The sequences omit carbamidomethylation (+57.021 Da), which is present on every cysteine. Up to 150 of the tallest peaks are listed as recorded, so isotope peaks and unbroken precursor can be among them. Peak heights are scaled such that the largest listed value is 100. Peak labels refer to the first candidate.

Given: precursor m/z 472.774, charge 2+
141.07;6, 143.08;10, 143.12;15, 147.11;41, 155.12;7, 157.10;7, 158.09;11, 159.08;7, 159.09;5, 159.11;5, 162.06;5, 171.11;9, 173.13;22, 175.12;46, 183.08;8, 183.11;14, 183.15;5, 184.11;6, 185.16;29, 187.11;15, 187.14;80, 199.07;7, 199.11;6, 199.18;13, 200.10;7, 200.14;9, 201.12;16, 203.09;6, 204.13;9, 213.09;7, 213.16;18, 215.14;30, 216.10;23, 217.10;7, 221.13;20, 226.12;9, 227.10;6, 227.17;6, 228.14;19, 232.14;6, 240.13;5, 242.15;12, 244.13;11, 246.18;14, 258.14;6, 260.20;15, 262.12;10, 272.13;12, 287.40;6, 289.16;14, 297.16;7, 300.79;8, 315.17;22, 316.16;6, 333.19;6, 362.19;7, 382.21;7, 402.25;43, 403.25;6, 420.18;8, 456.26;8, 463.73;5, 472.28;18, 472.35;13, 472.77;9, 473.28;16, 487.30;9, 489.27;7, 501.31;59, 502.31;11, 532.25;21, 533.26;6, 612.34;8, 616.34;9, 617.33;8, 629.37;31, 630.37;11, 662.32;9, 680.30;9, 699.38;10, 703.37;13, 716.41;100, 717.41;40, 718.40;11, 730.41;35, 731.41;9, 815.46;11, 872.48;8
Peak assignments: y1 175.12, y2 289.16, y3 402.25, y4 501.31, y5 629.37, y6 716.41, b3 228.14, b4 315.17, y1-NH3 158.09, y2-NH3 272.13, y5-NH3 612.34, y6-NH3 699.38, b4-H2O 297.16, a3 200.14, int. GVS-H2O 226.12, int. GVS 244.13, y3 M+1 403.25, y4 M+1 502.31, y5 M+1 630.37, y6 M+1 717.41
Assignment: AGVSQVLNR with an M+1 precursor (90%); or TLLQQDVK (5%)
Another sequence also explains some of the peaks.
Modifications: none
Calculated monoisotopic mass: 942.5247 Da

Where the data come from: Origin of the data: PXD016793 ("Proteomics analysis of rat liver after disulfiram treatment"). Sample from Rattus norvegicus. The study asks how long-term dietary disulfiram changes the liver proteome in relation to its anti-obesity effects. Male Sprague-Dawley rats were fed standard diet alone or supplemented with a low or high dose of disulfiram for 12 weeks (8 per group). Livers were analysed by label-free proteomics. Experimental condition: strain: Sprague-Dawley; material: liver; treatment: disulfiram; dose: 100 mg/kg body weight; medium: standard diet; time: 12 weeks. Digestion: trypsin. Instrument: Q Exactive (fragmentation by HCD).